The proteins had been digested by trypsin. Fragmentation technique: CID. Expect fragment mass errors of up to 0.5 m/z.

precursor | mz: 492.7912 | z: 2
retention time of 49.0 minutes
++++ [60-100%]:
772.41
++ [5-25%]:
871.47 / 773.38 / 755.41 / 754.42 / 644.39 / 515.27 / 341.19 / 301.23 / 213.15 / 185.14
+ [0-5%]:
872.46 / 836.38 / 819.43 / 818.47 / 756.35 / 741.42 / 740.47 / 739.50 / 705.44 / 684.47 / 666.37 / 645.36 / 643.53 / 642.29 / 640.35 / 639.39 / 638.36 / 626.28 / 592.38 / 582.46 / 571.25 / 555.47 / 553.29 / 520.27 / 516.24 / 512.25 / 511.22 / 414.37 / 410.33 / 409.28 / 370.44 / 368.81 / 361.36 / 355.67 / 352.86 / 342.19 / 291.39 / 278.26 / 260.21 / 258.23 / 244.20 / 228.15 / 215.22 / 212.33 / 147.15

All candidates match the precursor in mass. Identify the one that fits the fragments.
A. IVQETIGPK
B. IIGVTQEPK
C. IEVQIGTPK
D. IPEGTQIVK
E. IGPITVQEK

A; IVQETIGPK. Looking at matched b and y ions, we get 14 for A, 5 for B, 9 for C, 6 for D and 2 for E.

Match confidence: 0.99
Assignments:
y3 301.23
y4 414.37
y5 515.27
y6 644.39
y7 772.41
y8 871.47
b2 213.15
b3 341.19
y7-H2O 754.42
y7-NH3 755.41
b6-H2O 666.37
a2 185.14
y5 M+1 516.24
y6 M+1 645.36
y7-NH3 M+1 756.35
y7 M+1 773.38
y8 M+1 872.46